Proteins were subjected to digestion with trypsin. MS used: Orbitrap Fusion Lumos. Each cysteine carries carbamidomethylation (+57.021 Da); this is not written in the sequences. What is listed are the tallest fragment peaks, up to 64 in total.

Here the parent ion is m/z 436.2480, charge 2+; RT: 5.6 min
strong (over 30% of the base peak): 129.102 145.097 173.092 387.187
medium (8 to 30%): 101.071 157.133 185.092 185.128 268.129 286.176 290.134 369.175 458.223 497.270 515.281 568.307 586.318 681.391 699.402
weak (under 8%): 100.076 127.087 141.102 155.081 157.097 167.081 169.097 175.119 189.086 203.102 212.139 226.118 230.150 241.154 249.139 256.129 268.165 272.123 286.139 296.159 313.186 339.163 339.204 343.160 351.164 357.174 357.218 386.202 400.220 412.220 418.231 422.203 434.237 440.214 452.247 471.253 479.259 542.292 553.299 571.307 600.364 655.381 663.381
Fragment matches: 418.231 [y4], 515.281 [y5], 586.318 [y6], 286.176 [b3], 129.102 [y1-H2O], 400.220 [y4-H2O], 497.270 [y5-H2O], 249.139 [y5-H2O²⁺], 568.307 [y6-H2O], 268.165 [b3-H2O], 339.204 [b4-H2O]
What it could be:
* LTAAPPSSK (confidence 0.90)
Intensity explained: 25%; Cleavages seen: 3 of 8; Order taken from the database: L1-A3, P6-K9